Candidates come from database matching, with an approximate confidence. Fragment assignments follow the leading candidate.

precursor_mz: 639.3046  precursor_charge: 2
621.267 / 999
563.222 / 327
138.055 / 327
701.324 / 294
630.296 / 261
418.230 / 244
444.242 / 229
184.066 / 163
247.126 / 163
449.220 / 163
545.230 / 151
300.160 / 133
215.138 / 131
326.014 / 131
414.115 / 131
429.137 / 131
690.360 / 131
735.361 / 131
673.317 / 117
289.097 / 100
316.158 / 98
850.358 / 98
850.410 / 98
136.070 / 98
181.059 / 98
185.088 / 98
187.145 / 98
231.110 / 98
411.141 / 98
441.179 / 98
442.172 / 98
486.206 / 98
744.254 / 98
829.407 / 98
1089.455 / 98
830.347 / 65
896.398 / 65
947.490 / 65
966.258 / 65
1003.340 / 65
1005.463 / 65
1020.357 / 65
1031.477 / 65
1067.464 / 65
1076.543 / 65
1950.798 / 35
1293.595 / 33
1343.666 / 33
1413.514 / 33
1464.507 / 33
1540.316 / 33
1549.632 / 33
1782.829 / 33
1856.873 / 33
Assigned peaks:
247.126 → y2 +LD
449.220 → y4 +TT
690.360 → y7 +IGA
850.410 → y8 +C[Carbamidomethyl]
300.160 → b3 +GEL
701.324 → b6 +QC[Carbamidomethyl]I
1031.477 → b10
630.296 → p-18(2+)
Leading candidate: GELQC[Carbamidomethyl]IGATTLD
P(correct): 50%
Also possible: GELQC[Carbamidomethyl]IGATTID (50%)

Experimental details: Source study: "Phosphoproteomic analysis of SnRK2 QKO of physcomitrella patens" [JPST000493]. Experimental condition: organism: Physcomitrella patens. Proteolytic enzyme: trypsin. The instrument in this experiment was TripleTOF 5600.